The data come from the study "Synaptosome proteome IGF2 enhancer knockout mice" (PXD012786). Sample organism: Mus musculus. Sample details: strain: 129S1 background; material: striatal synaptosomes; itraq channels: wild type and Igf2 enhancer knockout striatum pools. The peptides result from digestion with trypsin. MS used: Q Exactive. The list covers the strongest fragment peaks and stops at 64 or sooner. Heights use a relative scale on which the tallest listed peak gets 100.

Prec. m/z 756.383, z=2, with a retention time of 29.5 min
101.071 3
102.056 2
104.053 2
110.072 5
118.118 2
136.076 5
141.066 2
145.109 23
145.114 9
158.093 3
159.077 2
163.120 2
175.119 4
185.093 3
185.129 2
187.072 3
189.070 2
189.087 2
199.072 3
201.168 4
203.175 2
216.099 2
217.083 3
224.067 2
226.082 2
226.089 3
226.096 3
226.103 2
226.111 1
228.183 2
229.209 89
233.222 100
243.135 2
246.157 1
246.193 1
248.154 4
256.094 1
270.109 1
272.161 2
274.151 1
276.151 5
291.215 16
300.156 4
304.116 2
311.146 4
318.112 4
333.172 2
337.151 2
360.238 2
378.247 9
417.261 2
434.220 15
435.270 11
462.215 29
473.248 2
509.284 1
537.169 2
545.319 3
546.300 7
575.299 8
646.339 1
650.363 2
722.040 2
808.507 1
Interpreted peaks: [(291.215, "y1"), (378.247, "y2"), (435.270, "y3"), (650.363, "y5"), (276.151, "b1"), (333.172, "b2"), (462.215, "b3"), (575.299, "b4"), (646.339, "b5"), (360.238, "y2-H2O"), (417.261, "y3-H2O"), (545.319, "y4-H2O"), (546.300, "y4-NH3"), (248.154, "a1"), (434.220, "a3"), (272.161, "int LAS"), (300.156, "int GEL"), (304.116, "int SES"), (101.071, "imm Q"), (102.056, "imm E"), (104.053, "imm M"), (145.109, "tag ion")]
Ranked matches: {"[iTRAQ4plex]-MGELASESQGSK[iTRAQ4plex]": 0.99}
Modifications: an iTRAQ 4-plex tag on the N-terminus and an iTRAQ 4-plex tag on K12; Matched intensity: 35%; Backbone bonds with an ion: 9 of 11; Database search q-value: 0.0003; Species: Mus musculus; Precursor neutral mass: 1510.751 Da